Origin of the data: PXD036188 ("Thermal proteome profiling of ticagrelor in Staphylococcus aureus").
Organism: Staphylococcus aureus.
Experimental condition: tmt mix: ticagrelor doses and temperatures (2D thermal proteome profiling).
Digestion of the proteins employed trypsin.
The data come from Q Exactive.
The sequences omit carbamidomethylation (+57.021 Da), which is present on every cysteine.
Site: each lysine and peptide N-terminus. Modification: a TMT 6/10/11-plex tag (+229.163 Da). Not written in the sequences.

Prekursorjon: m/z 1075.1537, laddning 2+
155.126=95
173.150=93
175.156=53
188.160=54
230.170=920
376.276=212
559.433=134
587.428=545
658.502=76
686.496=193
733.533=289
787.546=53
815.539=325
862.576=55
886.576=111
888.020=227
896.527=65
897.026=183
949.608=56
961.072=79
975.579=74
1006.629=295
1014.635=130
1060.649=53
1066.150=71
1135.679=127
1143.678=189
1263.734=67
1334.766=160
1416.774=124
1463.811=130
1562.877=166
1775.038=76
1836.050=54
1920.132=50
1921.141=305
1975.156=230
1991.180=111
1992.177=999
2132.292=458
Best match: KVEAQEGSEKK
Confidence: 99%
Modifications: only the fixed ones
Chemical formula: C83[13C]16H169N19[15N]4O28
Mass error: +0.1 ppm
Protein match: Small ribosomal subunit protein uS19 (rpsS, P66493)
Residues: 18-28
Interpreted peaks: [(230.170, "cleaved tag"), (376.276, "y1"), (559.433, "a1"), (587.428, "b1"), (658.502, "a2"), (686.496, "b2"), (733.533, "y2"), (787.546, "a3"), (815.539, "b3"), (862.576, "y3"), (886.576, "b4"), (949.608, "y4"), (1006.629, "y5"), (1014.635, "b5"), (1066.150, "parent-H2O^2"), (1135.679, "y6"), (1143.678, "b6"), (1263.734, "y7"), (1334.766, "y8"), (1416.774, "b9"), (1463.811, "y9"), (1562.877, "y10")]